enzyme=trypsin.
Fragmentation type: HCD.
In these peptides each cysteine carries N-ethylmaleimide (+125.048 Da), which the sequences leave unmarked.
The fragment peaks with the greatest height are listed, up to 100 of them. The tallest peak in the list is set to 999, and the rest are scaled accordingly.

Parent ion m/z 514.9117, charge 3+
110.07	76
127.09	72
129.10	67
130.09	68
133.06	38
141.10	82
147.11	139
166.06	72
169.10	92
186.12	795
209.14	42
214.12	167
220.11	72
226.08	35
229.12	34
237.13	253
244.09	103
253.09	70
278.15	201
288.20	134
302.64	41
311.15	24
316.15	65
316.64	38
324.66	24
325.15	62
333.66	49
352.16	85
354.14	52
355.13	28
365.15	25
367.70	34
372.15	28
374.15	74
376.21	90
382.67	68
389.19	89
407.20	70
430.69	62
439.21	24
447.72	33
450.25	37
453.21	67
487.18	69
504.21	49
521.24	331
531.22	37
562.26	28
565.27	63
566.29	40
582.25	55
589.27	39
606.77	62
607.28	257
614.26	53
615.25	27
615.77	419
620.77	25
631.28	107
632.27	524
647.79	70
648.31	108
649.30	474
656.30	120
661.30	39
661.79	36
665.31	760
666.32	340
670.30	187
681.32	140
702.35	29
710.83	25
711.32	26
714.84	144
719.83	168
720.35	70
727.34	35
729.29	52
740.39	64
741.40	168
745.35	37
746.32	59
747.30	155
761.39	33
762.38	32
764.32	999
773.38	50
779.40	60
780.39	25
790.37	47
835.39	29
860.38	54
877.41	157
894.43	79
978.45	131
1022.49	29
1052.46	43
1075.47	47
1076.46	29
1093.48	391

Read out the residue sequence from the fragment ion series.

The neutral mass calculated from the precursor m/z 514.9117 and charge 3+ is 1541.713 Da.

y series, reading in from the C-terminus, initial value water plus a proton (19.018):
y1 147.11: +128.09 = K
y2 278.15: +131.04 = M
y3 407.20: +129.05 = E
y4 521.24: +114.04 = N
y5 649.30: +128.06 = Q
y6 764.32: +115.02 = D
y7 877.41: +113.09 = L/I
y8 978.45: +101.04 = T
y9 1093.48: +115.03 = D
Subtracting the last y ion from MH+: 449.24 = a gap (residues unknown)

b series read N-terminus first; origin at a proton (1.007):
b2 214.12: +213.11 = perhaps G + R, or N + V (order unknown)
b4 450.25: +236.13 = perhaps H + V (order unknown)
b5 565.27: +115.02 = D
b6 666.32: +101.05 = T
b7 779.40: +113.08 = L/I
b8 894.43: +115.03 = D
b9 1022.49: +128.06 = Q

These steps get as far as <213.11><236.13>DTLDQNEMK, leaving the gaps open. L = Leu or Ile.

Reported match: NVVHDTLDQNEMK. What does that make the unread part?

NV weighs 213.111, for the gap of 213.11.
VH weighs 236.127, for the gap of 236.13.
The whole peptide comes to 1541.714 Da, against 1541.713 measured.

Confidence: secure, 99%
Fragment annotation: immonium H 110.07; y1-18 129.10; y1-17 130.09; y1 147.11; a2 186.12; int VH-28 209.14; b2 214.12; int LD 229.12; int VH 237.13; int DQ 244.09; int HD 253.09; y2 278.15; y5-18^2 316.15; y5-17^2 316.64; b6-18^2 324.66; y5^2 325.15; b6^2 333.66; int VHD 352.16; int HDT 354.14; int QNE 372.15; y6-17^2 374.15; y6^2 382.67; y3-18 389.19; y3 407.20; y7-17^2 430.69; y7^2 439.21; b8^2 447.72; b4 450.25; int VHDT 453.21; int DQNE 487.18; y4-17 504.21; y4 521.24; b5 565.27; y10-18^2 606.77; y10^2 615.77; y5-18 631.28; y5-17 632.27; b6-18 648.31; y5 649.30; y11-18^2 656.30; y11^2 665.31; b6 666.32; y12^2 714.84; y6-18 746.32; y6-17 747.30; b7-18 761.39; b7-17 762.38; y6 764.32; b7 779.40; y7-17 860.38; y7 877.41; b8 894.43; y8 978.45; b9 1022.49; y9-18 1075.47; y9-17 1076.46; y9 1093.48